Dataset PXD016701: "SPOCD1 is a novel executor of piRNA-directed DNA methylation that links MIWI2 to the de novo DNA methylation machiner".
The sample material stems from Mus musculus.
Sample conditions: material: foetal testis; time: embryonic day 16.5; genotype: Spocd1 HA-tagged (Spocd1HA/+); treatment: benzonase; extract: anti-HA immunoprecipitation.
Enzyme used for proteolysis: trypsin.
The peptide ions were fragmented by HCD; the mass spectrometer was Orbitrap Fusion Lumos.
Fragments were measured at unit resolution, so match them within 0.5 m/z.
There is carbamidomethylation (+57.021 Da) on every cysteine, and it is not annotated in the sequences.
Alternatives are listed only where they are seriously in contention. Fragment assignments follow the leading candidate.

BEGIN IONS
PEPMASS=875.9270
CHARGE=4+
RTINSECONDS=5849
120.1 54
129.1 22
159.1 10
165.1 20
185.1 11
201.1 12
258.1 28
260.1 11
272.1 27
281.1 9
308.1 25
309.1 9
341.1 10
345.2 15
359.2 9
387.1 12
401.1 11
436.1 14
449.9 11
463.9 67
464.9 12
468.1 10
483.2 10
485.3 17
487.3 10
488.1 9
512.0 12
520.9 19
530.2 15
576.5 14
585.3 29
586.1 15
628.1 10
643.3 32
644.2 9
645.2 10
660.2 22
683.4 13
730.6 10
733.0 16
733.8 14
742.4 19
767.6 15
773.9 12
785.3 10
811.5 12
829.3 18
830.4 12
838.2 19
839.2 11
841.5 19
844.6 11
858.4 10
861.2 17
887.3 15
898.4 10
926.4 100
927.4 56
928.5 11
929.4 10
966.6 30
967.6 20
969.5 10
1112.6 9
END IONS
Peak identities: {"272.1": "y2", "401.1": "y3", "201.1": "y3^2", "530.2": "y4", "643.3": "y5", "829.3": "y7", "926.4": "y8", "463.9": "y8^2", "1112.6": "y10", "159.1": "b2", "260.1": "b3", "359.2": "b4", "487.3": "b5", "841.5": "b9", "898.4": "b10", "449.9": "b10^2", "969.5": "b11", "485.3": "b11^2", "520.9": "b12^2", "585.3": "b13^2", "341.1": "b4-H2O", "742.4": "y6 or b8", "120.1": "Imm-F", "644.2": "y5 M+1", "830.4": "y7 M+1", "927.4": "y8 M+1"}
Shortlist:
  SATVKPGTVGAAEFVSPCETGDNIGEPSVLEEPR (99%)
PTMs: only the fixed ones | Chemical formula: C149H238N40O55S | Calculated mass: 3499.6777 Da | Precursor mass error: +0.3 ppm | Intensity explained: 53% | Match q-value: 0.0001 | Precursor neutral mass: 3499.679 Da | Stretches of unproven order: S1-A2, P6-V9, F14-I24, G25-E26, S28-V29, P33-R34